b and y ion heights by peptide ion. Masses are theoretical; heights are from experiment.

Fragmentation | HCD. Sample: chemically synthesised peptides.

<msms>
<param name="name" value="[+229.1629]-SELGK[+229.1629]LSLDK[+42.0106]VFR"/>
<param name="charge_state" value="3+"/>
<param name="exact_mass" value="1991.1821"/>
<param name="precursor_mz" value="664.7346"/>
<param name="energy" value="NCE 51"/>
<moz>175.1190 317.2022 322.1874 421.2558 446.2448 487.3078 543.8498 559.3289 587.3658 591.3613 616.3503 643.9078 701.4213 706.3882 906.5043 973.6083 1019.5884</moz>
<ab>100 37 20 11 68 17 13 16 13 95 19 5 29 10 6 7 7</ab>
<annotation>"y1" "b1" "y2" "y3" "b2" "b5^2" "b6^2" "b3" "b7^2" "y4" "b4" "b8^2" "b9^2" "y5" "y7" "b5" "y8"</annotation>
</msms>

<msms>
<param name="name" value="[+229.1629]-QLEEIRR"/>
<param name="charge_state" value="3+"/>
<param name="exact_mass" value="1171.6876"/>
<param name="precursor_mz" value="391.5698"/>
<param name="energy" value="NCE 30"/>
<moz>175.1190 222.6557 287.1770 331.2201 351.6983 358.2288 408.2403 471.3128 499.7953 600.3555 702.3893 729.3980 842.4821</moz>
<ab>96 100 24 5 5 43 20 28 14 24 5 31 4</ab>
<annotation>"y1" "y3^2" "y4^2" "y2" "y5^2" "b1" "y6^2" "b2" "b6^2" "b3" "y5" "b4" "b5"</annotation>
</msms>

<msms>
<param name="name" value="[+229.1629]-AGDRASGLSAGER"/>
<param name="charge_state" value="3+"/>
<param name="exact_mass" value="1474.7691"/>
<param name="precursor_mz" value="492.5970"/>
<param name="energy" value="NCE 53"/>
<moz>175.1190 181.0951 301.2073 304.1616 315.1821 358.2288 361.1830 394.2166 422.7274 432.2201 473.2557 519.2521 522.7854 632.3362 689.3577 776.3897 844.4474 847.4268</moz>
<ab>100 3 19 3 7 24 7 3 8 11 56 18 3 4 8 8 5 5</ab>
<annotation>"y1" "y3^2" "b1" "y2" "b4^2" "b2" "y3" "b6^2" "b7^2" "y4" "b3" "y5" "b9^2" "y6" "y7" "y8" "b7" "y9"</annotation>
</msms>

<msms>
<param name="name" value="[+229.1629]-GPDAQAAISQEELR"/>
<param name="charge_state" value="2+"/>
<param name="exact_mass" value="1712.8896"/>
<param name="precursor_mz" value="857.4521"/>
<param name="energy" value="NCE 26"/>
<moz>175.1190 287.1917 288.2030 417.2456 499.2714 546.2882 570.3085 674.3468 698.3671 714.3599 761.3788 769.4042 840.4413 874.4629 945.5000 953.5254 1016.5371 1040.5574 1144.5957 1168.6160 1215.6328 1297.6586 1426.7012 1427.7125 1539.7853</moz>
<ab>18 17 33 11 100 2 8 2 10 4 9 8 11 3 5 12 6 3 4 2 34 4 10 9 5</ab>
<annotation>"y1" "b1" "y2" "y3" "b3" "y4" "b4" "y5" "b5" "y13^2" "y6" "b6" "b7" "y7" "y8" "b8" "y9" "b9" "y10" "b10" "y11" "b11" "b12" "y13" "b13"</annotation>
</msms>